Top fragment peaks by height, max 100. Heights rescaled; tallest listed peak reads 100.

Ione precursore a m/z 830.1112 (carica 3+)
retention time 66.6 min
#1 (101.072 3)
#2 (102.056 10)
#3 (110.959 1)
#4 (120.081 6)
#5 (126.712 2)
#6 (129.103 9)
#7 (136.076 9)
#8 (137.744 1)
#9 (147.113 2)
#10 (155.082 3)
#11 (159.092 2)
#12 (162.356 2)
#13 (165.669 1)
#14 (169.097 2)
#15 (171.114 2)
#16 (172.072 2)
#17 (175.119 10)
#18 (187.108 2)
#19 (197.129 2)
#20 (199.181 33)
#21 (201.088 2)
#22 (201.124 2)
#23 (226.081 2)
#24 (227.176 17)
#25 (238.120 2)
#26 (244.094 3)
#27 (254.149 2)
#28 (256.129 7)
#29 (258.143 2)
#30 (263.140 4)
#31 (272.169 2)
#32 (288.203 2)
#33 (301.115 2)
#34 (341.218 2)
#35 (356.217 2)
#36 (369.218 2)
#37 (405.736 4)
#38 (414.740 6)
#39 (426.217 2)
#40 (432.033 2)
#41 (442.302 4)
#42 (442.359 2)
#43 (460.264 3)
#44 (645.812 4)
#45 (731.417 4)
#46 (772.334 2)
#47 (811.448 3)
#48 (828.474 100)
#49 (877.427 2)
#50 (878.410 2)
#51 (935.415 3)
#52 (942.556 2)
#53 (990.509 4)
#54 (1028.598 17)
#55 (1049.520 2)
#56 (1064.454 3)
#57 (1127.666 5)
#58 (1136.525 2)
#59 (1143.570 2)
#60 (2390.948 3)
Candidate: LLEYKDDLGNEAVSIPGTIWVR
Assignment confidence: secure, 99%
Mass error: +4.3 ppm
Share of listed intensity explained: 79%
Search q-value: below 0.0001
Protein match: Site-specific DNA-methyltransferase (FUT82_12495, A0AAE6IV25)
Measured neutral mass: 2487.312 Da
Marked peaks:
828.47: y7
199.18: a2
227.18: b2
1028.60: y9
102.06: imm. E
175.12: y1
136.08: imm. Y
256.13: int PGT
414.74: y7^2
1127.67: y10
731.42: y6
405.74: y7-H2O^2
645.81: b11^2
990.51: b8
460.26: y3
244.09: int NE
155.08: int PG
811.45: y7-NH3
201.12: int SI
258.14: int AVS
238.12: int PGT-H2O
301.12: int GNE
877.43: b7
1143.57: b10-H2O
356.22: b3
172.07: int GN
159.09: imm. W
187.11: int VS
226.08: int NE-H2O
171.11: int LG
201.09: int EA
169.10: int VS-H2O

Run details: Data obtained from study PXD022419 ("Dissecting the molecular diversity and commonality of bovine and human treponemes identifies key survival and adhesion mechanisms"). Proteins were subjected to digestion with trypsin. Spectra were acquired on Q Exactive.